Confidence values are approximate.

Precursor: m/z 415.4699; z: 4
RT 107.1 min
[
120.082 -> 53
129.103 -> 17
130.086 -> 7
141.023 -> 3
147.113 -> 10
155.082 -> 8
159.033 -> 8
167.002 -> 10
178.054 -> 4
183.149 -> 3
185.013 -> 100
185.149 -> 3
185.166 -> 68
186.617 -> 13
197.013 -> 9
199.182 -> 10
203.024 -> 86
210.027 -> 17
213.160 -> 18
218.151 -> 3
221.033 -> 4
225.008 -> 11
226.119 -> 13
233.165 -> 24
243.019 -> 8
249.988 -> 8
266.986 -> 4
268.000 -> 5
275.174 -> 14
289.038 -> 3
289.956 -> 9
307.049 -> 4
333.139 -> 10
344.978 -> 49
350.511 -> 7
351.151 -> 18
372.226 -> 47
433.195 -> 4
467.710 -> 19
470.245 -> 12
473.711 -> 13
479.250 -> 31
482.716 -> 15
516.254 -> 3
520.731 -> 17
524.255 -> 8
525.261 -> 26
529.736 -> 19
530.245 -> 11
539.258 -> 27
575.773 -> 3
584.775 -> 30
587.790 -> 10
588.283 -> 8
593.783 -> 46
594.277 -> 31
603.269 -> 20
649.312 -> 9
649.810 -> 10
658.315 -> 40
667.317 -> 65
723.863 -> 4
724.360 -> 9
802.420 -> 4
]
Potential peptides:
1. VILFGGDHSLPIPGAK + a calcium ion in place of two protons (+37.947 Da) (site open) (strong, 90%)
Neutral mass: 1657.850 Da
Peak labels: imm. F = 120.082, y1-H2O = 129.103, y1-NH3 = 130.086, y1 = 147.113, int. PG = 155.082, a2 = 185.166, y4²⁺ = 186.617, b2 = 213.160, y2 = 218.151, int. PGA = 226.119, y3 = 275.174, y4 = 372.226, b9-H2O²⁺ = 473.711, b9²⁺ = 482.716, b10²⁺ = 539.258, y12-H2O²⁺ = 584.775, b11²⁺ = 587.790, y12²⁺ = 593.783, y13-H2O²⁺ = 658.315, y13²⁺ = 667.317, y14²⁺ = 723.863

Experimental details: The protease here was trypsin. The mass spectrometer was Q Exactive.